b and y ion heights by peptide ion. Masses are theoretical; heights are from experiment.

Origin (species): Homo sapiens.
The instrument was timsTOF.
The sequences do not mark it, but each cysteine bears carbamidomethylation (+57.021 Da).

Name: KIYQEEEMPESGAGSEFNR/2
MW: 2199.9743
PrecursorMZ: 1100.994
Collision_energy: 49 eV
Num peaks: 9
565.2729 999 y_4
662.3508 431 b_5
791.3934 522 b_6
837.3849 636 y_8
920.4360 511 b_7
1051.4764 749 b_8
1053.4596 488 y_10
1150.5123 568 y_11
1410.5955 704 y_13

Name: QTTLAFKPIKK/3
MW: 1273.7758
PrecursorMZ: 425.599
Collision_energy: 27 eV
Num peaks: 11
275.2078 481 y_2
416.2762 796 y_7^2
444.2529 368 b_8^2
472.8182 466 y_8^2
485.3446 999 y_4
515.2824 541 b_5
564.8424 819 b_10^2
613.4396 608 y_5
760.5080 533 y_6
831.5451 376 y_7
944.6292 360 y_8

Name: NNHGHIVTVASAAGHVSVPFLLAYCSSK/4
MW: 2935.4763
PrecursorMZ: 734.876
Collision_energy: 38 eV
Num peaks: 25
386.6961 852 b_7^2
423.1735 500 b_4
481.2075 316 y_4
486.7541 903 b_9^2
522.2727 889 b_10^2
560.2324 698 b_5
593.3022 713 y_10^2
642.8365 441 y_11^2
644.2708 720 y_5
673.3165 397 b_6
715.3079 573 y_6
733.8660 455 b_15^2
735.8867 668 y_13^2
783.4002 771 b_16^2
826.9162 242 b_17^2
828.3920 419 y_7
868.4454 749 y_16^2
873.4326 330 b_8
876.4504 294 b_18^2
924.9768 705 b_19^2
941.4761 999 y_8
998.5110 521 b_20^2
1088.5444 389 y_9
1130.5702 287 b_11
1185.5973 250 y_10

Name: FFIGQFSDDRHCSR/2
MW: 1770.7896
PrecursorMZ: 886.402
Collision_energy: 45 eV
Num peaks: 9
295.1441 644 b_2
465.2496 376 b_4
559.2405 236 y_4
593.3082 999 b_5
715.3417 644 y_5
830.3686 537 y_6
1057.4625 526 b_9
1179.4960 107 y_9
1213.5636 258 b_10

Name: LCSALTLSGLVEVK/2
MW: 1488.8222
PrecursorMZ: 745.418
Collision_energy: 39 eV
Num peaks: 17
274.1220 502 b_2
361.1540 573 b_3
375.2238 356 y_3
432.1911 461 b_4
474.2922 304 y_4
545.2752 596 b_5
587.3763 339 y_5
644.3978 549 y_6
646.3229 140 b_6
731.4298 538 y_7
844.5139 152 y_8
903.4604 280 b_9
945.5615 234 y_9
1058.6456 999 y_10
1129.6827 310 y_11
1216.7147 450 y_12
1376.7454 310 y_13

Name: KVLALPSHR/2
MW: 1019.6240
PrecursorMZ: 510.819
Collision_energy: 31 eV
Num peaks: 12
228.1707 517 b_2
341.2547 641 b_3
399.2099 234 y_3
412.2918 224 b_4
496.2627 770 y_4
525.3759 601 b_5
609.3467 621 y_5
680.3839 691 y_6
709.4607 94 b_7
793.4679 999 y_7
846.5196 179 b_8
892.5363 164 y_8

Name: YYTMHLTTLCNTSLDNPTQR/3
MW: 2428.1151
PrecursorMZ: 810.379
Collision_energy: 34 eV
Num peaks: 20
303.1775 560 y_2
404.2252 532 y_3
422.2196 560 y_7^2
501.2780 663 y_4
516.2595 896 y_9^2
562.7759 616 b_9^2
615.3209 971 y_5
699.8127 710 b_11^2
730.3478 999 y_6
750.3365 738 b_12^2
843.4319 681 y_7
910.4128 345 b_7
930.4639 961 y_8
964.9295 672 b_16^2
1011.4604 280 b_8
1031.5116 187 y_9
1052.0015 850 y_18^2
1124.5446 327 b_9
1145.5546 392 y_10
1305.5852 93 y_11

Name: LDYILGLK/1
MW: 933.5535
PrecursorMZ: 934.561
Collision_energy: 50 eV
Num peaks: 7
392.1816 388 b_3
505.2657 999 b_4
618.3497 655 b_5
675.3712 810 b_6
706.4498 344 y_6
788.4553 482 b_7
821.4767 491 y_7

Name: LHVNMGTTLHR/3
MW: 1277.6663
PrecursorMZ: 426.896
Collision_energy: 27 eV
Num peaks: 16
251.1503 326 b_2
312.1779 655 y_2
350.2187 80 b_3
425.2619 458 y_3
464.2616 363 b_4
465.2347 357 y_8^2
526.3096 999 y_4
583.2984 40 y_10^2
595.3021 350 b_5
627.3573 353 y_5
652.3235 215 b_6
684.3787 357 y_6
753.3712 237 b_7
815.4193 274 y_7
929.4622 28 y_8
1028.5305 129 y_9

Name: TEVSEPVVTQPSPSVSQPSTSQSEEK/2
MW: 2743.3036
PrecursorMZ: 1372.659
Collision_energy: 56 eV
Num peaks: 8
546.2406 835 b_5
643.2933 581 b_6
742.3618 701 b_7
841.4302 775 b_8
992.4531 999 y_9
1070.5364 492 b_10
1167.5892 403 b_11
1490.6969 626 y_14

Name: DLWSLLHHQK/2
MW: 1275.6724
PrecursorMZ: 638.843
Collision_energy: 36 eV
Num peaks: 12
412.2303 999 y_3
415.1976 668 b_3
502.2296 453 b_4
549.2892 812 y_4
615.3137 237 b_5
662.3733 899 y_5
728.3978 410 b_6
775.4573 251 y_6
862.4894 755 y_7
1002.5156 826 b_8
1048.5687 474 y_8
1130.5741 367 b_9